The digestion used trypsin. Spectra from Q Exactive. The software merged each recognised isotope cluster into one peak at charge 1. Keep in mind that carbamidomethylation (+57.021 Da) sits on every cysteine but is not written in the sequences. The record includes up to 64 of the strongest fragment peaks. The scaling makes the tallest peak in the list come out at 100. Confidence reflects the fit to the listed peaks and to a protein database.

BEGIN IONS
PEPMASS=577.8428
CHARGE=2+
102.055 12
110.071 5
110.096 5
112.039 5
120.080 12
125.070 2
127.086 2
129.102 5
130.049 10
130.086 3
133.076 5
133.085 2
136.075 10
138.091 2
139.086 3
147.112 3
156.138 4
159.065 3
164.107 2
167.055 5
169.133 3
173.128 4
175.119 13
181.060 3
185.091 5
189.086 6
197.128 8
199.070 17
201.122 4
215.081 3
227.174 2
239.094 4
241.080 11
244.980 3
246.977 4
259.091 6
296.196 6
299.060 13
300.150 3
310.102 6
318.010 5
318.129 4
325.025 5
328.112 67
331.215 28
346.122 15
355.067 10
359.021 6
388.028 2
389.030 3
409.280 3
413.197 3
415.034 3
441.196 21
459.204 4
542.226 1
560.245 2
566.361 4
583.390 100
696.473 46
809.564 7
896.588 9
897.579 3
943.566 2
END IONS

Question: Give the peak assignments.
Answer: 102.055 [a1], 130.049 [b1], 169.133 [PV-CO internal], 173.128 [SL-CO internal], 175.119 [y1], 197.128 [PV internal], 201.122 [SL internal], 227.174 [LL internal], 241.080 [b2-H2O], 259.091 [b2], 296.196 [PVV internal], 318.129 [a3], 328.112 [b3-H2O], 346.122 [b3], 409.280 [LPVV internal], 441.196 [b4-H2O], 459.204 [b4], 566.361 [y5-NH3], 583.390 [y5], 696.473 [y6], 809.564 [y7], 896.588 [y8]

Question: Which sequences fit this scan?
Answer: [Acetyl]-SESLLPVVIR (firm)